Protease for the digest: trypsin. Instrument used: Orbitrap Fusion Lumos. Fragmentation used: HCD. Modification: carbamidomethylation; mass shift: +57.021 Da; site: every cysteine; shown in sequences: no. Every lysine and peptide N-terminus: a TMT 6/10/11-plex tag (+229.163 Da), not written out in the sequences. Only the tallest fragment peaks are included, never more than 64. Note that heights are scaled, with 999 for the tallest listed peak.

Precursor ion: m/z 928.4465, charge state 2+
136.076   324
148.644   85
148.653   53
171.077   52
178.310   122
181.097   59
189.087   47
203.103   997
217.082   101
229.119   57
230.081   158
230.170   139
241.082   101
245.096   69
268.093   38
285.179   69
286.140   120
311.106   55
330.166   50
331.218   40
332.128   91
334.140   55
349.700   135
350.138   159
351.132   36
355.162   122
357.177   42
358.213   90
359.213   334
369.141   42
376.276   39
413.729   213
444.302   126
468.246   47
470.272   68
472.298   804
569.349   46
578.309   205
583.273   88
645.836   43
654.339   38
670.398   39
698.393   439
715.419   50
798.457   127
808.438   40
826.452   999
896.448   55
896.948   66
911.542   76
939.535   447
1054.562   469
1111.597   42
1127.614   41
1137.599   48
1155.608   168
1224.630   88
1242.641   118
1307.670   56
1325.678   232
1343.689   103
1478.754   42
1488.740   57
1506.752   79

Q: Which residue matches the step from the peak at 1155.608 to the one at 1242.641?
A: Gap: 87.033 | Match: serine (S) | Residue mass: 87.032

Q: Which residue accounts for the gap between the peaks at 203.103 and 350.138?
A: The gap comes to 147.035. The residue that fits is methionine (M) with oxidation, residue mass 147.035.

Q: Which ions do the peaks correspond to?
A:
136.076 immonium Y
171.077 int(TS-H2O)
189.087 int(TS)
203.103 y2
217.082 int(DT)
229.119 int(ID)
230.170 cleaved tag
245.096 int(M(+15.99)P)
286.140 y3-CH4SO
311.106 int(YM(+15.99))
330.166 int(IDT)
331.218 a1
332.128 y3-H2O
350.138 y3
355.162 int(PEQ)
357.177 int(QID)
359.213 b1
444.302 a2
468.246 int(LPEQ)
472.298 b2
569.349 b3
583.273 int(PEQID)
670.398 a4
698.393 b4
798.457 a5
808.438 b5-H2O
826.452 b5
896.448 precursor-CH4SO 2+
896.948 precursor-CH4SO 2+ isotope
911.542 a6
939.535 b6
1054.562 b7
1127.614 a8
1137.599 b8-H2O
1155.608 b8
1224.630 b9-H2O
1242.641 b9
1325.678 b10-H2O
1343.689 b10
1478.754 a11
1488.740 b11-H2O
1506.752 b11

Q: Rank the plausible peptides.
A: {"ELPEQIDTSTYM(+15.99)PS": 0.99}

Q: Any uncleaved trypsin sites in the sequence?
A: None.

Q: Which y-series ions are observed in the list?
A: y2 and y3.